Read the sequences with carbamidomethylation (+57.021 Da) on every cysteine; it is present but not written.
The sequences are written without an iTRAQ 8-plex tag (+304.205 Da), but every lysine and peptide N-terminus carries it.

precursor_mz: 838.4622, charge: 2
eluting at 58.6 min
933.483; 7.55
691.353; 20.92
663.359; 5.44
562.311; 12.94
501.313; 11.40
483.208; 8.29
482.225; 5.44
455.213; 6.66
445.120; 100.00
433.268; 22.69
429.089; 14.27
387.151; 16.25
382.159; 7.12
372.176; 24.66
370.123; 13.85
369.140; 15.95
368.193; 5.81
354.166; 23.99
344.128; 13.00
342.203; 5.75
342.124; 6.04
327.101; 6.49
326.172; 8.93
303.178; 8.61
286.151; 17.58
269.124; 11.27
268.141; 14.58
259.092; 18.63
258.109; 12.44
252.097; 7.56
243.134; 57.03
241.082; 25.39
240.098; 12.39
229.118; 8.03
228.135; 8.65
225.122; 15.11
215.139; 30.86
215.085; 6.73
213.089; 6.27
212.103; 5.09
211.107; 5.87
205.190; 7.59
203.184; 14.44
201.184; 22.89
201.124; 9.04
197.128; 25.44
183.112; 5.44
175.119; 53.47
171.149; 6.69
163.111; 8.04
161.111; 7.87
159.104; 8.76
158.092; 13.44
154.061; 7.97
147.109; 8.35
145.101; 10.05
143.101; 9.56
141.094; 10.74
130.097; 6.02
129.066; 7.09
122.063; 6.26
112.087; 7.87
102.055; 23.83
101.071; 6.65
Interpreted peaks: 101.07 is imm. Q | 102.06 is imm. E | 112.09 is imm. R-NH3 | 158.09 is y1-NH3 | 175.12 is y1 | 286.15 is y2-NH3 | 303.18 is y2 | 433.27 is b1 | 501.31 is y4 | 562.31 is b2 | 663.36 is a3 | 691.35 is b3 | 933.48 is b5
Potential peptides:
1. QEEIEIEVVQR - very high, 99%
Mass error: +0.2 ppm; Cleavages seen: 7 of 10; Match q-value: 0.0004; Protein match: Flotillin-2 (Flot2, Q9Z2S9)

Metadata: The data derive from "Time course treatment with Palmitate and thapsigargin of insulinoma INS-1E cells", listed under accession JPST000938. Material from Rattus rattus was analysed. Sample conditions: material: INS-1E insulinoma cells; strain: INS-1E. Proteins were subjected to digestion with trypsin. Spectra were acquired by HCD fragmentation; the instrument was LTQ Orbitrap Velos.